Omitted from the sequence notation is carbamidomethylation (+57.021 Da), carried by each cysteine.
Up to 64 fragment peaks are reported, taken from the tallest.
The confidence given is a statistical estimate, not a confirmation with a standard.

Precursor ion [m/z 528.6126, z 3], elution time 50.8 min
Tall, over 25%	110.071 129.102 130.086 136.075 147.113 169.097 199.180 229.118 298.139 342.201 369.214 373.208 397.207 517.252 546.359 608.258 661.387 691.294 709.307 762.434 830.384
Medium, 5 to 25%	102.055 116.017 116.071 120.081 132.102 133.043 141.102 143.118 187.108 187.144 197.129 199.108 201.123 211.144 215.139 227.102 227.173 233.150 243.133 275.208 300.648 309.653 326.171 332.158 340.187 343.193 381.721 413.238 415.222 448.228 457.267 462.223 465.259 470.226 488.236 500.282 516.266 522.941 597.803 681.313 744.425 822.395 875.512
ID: RFSGCTLTDGTLKK
Posterior probability: 99%
PTMs: only the fixed ones
Calculated monoisotopic mass: 1582.8137 Da
Protein: Vacuolar protein sorting-associated protein 53 homolog (VPS53, Q5VIR6)
Residues: 361-374
Taxon: Homo sapiens
Order not fixed by the main ion series: R1-G4, G10-L12
Fragment assignments: 120.081 is imm F, 129.102 is y1-H2O, 130.086 is y1-NH3, 133.043 is imm C(cam), 147.113 is y1, 275.208 is y2, 373.208 is y7-NH3^2, 381.721 is y7^2, 448.228 is b4, 462.223 is b8^2, 522.941 is p-NH3^3, 546.359 is y5, 608.258 is b5, 661.387 is y6, 681.313 is a6, 691.294 is b6-H2O, 709.307 is b6, 744.425 is y7-H2O, 762.434 is y7, 822.395 is b7, 875.512 is y8

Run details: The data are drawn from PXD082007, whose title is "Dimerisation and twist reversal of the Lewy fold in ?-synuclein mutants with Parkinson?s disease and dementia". The sample under study is from Homo sapiens. Recorded for this sample: material: brain; extract: sarkosyl-insoluble fraction; method: label-free LC-MS/MS, Q Exactive Plus. Peptides were generated by digestion with trypsin. These are HCD spectra.